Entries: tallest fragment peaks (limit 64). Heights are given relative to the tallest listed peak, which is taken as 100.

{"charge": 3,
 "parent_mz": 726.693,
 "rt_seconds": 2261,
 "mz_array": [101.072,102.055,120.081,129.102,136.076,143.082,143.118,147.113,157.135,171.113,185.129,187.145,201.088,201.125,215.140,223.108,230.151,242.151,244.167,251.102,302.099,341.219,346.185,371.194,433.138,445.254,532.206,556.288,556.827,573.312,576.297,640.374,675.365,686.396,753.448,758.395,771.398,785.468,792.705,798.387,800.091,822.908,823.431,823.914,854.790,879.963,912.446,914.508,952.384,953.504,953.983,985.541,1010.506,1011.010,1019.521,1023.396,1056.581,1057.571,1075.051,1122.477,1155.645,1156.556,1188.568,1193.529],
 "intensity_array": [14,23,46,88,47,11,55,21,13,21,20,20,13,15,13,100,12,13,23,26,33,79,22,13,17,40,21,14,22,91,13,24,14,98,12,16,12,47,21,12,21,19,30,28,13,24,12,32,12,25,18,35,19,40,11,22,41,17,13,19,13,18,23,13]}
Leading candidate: ADDMVYQEAVAAEVIQVNGR (prob. 0.99)
Modified residues: none | Elemental formula: C92H148N26O33S | Calculated mass: 2177.0423 Da | Precursor neutral mass: 2177.057 Da | Residues whose order the peaks leave open: A1-D3, Y6-E8, N18-R20
Marked peaks: 101.072 is imm. Q; 102.055 is imm. E; 136.076 is imm. Y; 242.151 is internal AVA; 302.099 is b3+; 341.219 is internal VIQ; 346.185 is y3+; 371.194 is internal EAVA; 433.138 is b4+; 445.254 is y4+; 532.206 is b5+; 556.288 is y5-NH3+; 573.312 is y5+; 686.396 is y6+; 785.468 is y7+; 823.914 is y15++; 914.508 is y8+; 952.384 is b8+; 985.541 is y9+; 1023.396 is b9+; 1056.581 is y10+; 1122.477 is b10+; 1155.645 is y11+; 1193.529 is b11+

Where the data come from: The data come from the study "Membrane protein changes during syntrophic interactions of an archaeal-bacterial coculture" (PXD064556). Species in the dataset: Nitratidesulfovibrio vulgaris str. Hildenborough and Methanococcus maripaludis S2. Experimental condition: treatment: monoculture; material: whole cells; medium: CCMA medium, anaerobic, 37 °C; time: stationary phase. Proteolysis: trypsin. The measurements used Orbitrap Exploris 480 as the mass spectrometer and HCD for fragmentation.